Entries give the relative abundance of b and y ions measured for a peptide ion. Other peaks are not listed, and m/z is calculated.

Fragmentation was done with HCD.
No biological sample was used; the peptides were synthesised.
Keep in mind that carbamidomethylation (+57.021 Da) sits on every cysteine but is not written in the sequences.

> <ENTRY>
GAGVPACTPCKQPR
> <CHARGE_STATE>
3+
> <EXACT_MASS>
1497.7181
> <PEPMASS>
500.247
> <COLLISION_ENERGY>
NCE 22
           m/z intensidad (%)     asignación
============================================
       129.066              1           b(2)
       186.087              5           b(3)
       285.156             10           b(4)
       523.747              1         y(8)++
       559.266              1         y(9)++
       607.792            100        y(10)++
       657.326              1        y(11)++
       685.837              8        y(12)++
       688.356              1           y(5)
       785.409              1           y(6)

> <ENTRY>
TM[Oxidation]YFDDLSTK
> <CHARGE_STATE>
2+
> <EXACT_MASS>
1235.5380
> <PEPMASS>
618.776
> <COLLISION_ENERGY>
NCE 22
           m/z intensidad (%)     asignación
============================================
       147.113              3           y(1)
       248.160              4           y(2)
       249.090             86           b(2)
       335.193              8           y(3)
       412.154             20           b(3)
       448.277             10           y(4)
       494.735              2         y(8)++
       559.222              4           b(4)
       563.304              6           y(5)
       568.252             19         y(9)++
       674.249              2           b(5)
       678.330             15           y(6)
       789.276              3           b(6)
       825.399             30           y(7)
       902.360              1           b(7)
       988.462            100           y(8)
      1090.440              1           b(9)
      1135.498              2           y(9)

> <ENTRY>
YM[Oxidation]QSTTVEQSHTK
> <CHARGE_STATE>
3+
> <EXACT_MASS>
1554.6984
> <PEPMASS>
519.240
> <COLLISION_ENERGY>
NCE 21
           m/z intensidad (%)     asignación
============================================
       147.113              3           y(1)
       236.629              1         y(4)++
       248.160             11           y(2)
       300.659              4         y(5)++
       311.106             30           b(2)
       365.180             14         y(6)++
       385.219              4           y(3)
       414.714             17         y(7)++
       439.165              6           b(3)
       465.238             10         y(8)++
       472.251             14           y(4)
       515.762              5         y(9)++
       526.197              3           b(4)
       559.278             18        y(10)++
       600.310             26           y(5)
       623.307            100        y(11)++
       627.244              3           b(5)
       654.780              7        b(11)++
       696.825             33        y(12)++
       705.304              5        b(12)++
       728.292             17           b(6)
       729.353             47           y(6)
       827.360              5           b(7)
       828.421             12           y(7)
       929.469              3           y(8)
       956.403              1           b(8)
      1030.516              2           y(9)

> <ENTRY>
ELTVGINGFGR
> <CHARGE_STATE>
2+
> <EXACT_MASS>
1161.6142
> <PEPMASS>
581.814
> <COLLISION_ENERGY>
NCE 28
           m/z intensidad (%)     asignación
============================================
       175.119              3           y(1)
       232.140              5           y(2)
       243.134             34           b(2)
       344.182             21           b(3)
       410.227              4         y(8)++
       436.230             21           y(4)
       443.250              2           b(4)
       460.751              5         y(9)++
       500.271              5           b(5)
       550.273             32           y(5)
       663.357             13           y(6)
       720.379            100           y(7)
       819.447             27           y(8)
       920.495             39           y(9)

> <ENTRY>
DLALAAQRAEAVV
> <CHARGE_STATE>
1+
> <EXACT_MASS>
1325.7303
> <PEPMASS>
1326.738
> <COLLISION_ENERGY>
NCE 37
           m/z intensidad (%)     asignación
============================================
       229.118             44           b(2)
       300.155            100           b(3)
       413.239             36           b(4)
       484.277             35           b(5)
       555.314             17           b(6)
       644.373              8           y(6)
       772.431              4           y(7)
       839.473             17           b(8)
       843.468              6           y(8)
       910.510              6           b(9)
       914.505              6           y(9)
      1027.589              3          y(10)
      1039.553             18          b(10)
      1110.590              6          b(11)
      1209.659              7          b(12)
      1211.711             51          y(12)

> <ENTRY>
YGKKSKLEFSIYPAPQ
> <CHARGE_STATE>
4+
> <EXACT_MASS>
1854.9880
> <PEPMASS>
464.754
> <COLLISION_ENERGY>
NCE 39
           m/z intensidad (%)     asignación
============================================
       147.076             95           y(1)
       244.129            100           y(2)
       315.166             11           y(3)
       412.219              6           y(4)
       541.306             19         b(9)++
       584.822             40        b(10)++
       641.364             50        b(11)++
       692.409              9           b(6)
       722.895             18        b(12)++
       805.493              9           b(7)
       934.536             12           b(8)

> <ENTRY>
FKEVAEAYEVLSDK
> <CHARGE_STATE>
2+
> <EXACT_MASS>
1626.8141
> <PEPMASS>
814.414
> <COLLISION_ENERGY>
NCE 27
           m/z intensidad (%)     asignación
============================================
       147.113              9           y(1)
       262.140             10           y(2)
       276.171             76           b(2)
       349.172             28           y(3)
       388.203              1         b(7)++
       405.213             55           b(3)
       462.256             23           y(4)
       504.282             33           b(4)
       534.256              2         b(9)++
       561.324             16           y(5)
       575.319             23           b(5)
       640.332              1        b(11)++
       690.367             14           y(6)
       704.361             15           b(6)
       740.880             41        y(13)++
       775.398             12           b(7)
       853.430             26           y(7)
       924.467             38           y(8)
       938.462              6           b(8)
      1053.510             48           y(9)
      1067.504              8           b(9)
      1124.547             97          y(10)
      1166.573              9          b(10)
      1223.615             60          y(11)
      1279.657             10          b(11)
      1352.658            100          y(12)
      1366.689              4          b(12)
      1481.716              4          b(13)

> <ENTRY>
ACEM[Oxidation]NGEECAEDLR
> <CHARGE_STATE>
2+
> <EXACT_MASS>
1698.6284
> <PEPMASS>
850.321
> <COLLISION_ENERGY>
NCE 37
           m/z intensidad (%)     asignación
============================================
       175.119             24           y(1)
       232.075             30           b(2)
       288.203            100           y(2)
       361.118             20           b(3)
       403.230             20           y(3)
       508.153              4           b(4)
       532.273             13           y(4)
       603.310             22           y(5)
       763.340             34           y(6)
       892.383             33           y(7)
      1021.425             14           y(8)
      1078.447             34           y(9)
      1192.490             27          y(10)
      1339.525              3          y(11)
      1468.568              2          y(12)